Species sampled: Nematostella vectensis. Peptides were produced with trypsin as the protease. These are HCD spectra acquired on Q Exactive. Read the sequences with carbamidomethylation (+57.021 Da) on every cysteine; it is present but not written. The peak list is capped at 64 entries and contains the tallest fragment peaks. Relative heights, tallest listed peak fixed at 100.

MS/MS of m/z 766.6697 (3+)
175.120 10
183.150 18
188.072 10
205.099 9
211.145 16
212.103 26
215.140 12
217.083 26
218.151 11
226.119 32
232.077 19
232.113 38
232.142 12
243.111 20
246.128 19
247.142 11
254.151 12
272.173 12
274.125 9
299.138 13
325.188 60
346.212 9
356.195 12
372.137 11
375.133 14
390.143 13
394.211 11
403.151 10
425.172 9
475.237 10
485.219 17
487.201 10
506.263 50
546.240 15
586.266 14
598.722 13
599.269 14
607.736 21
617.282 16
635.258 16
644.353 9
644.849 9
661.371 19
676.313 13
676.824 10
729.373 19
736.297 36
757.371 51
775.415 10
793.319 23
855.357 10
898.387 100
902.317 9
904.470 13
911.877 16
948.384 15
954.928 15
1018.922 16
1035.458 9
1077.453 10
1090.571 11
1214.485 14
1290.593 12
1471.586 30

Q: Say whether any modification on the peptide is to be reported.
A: None to report.

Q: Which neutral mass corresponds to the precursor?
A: Take the m/z, subtract 1.00728, multiply what remains by 3, and you get 2296.987 Da.

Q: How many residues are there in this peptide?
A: 21 amino acid residues.

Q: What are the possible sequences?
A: GTACLPINPCHEANQGGCEGR - firm

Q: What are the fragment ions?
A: 898.387 (y16²⁺), 325.188 (internal PIN), 736.297 (y13²⁺), 1471.586 (y13), 212.103 (b3-H2O), 793.319 (y14²⁺), 243.111 (internal QGG), 485.219 (b5-H2O), 635.258 (y6), 954.928 (y17²⁺), 390.143 (b4), 232.142 (y2), 372.137 (b4-H2O), 1077.453 (y10), 175.120 (y1)